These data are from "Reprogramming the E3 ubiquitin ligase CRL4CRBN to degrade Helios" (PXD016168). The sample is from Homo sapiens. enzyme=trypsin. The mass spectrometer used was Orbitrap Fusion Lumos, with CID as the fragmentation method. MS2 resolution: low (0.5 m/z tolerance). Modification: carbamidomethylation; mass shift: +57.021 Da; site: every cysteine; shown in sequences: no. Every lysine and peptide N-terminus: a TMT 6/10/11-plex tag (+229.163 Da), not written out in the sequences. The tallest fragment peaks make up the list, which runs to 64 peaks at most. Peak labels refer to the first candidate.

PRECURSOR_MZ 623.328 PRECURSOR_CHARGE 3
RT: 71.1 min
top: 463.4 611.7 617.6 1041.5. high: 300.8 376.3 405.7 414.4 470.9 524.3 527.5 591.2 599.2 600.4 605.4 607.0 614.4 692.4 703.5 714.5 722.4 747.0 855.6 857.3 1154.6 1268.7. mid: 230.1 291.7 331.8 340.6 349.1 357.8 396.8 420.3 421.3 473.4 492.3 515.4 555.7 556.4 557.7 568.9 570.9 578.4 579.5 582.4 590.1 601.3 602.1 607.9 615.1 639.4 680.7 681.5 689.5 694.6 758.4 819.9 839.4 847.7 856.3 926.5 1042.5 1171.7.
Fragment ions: 376.3 y(1) +K, 463.4 y(2) +S, 600.4 y(3) +H, 300.8 y(3)++, 714.5 y(4) +N, 357.8 y(4)++, 515.4 y(7)++ +SDL, 578.4 b(3) +NSF, 692.4 b(4) +N, 839.4 b(5) +F, 926.5 b(6) +S, 1041.5 b(7) +D, 1154.6 b(8) +L, 1268.7 b(9) +N, 703.5 b(10)++ +H, 747.0 b(11)++ +S, 582.4 y(3)-H2O, 568.9 b(8)-H2O++, 694.6 b(10)-H2O++, 414.4 y(5)++ or b(2)-NH3, 617.6 parent-H2O+++, 601.3 y(3) 13C, 1042.5 b(7) 13C
Call: NSFNFSDLNHSK 0.99
Molecular formula: C77[13C]8H128N20[15N]2O25
Matched intensity: 47%
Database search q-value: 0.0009
Protein: DNA polymerase zeta catalytic subunit (REV3L, O60673)
Residues: 705-716
Organism: Homo sapiens
Precursor neutral mass: 1866.962 Da
Stretches of unproven order: N1-F3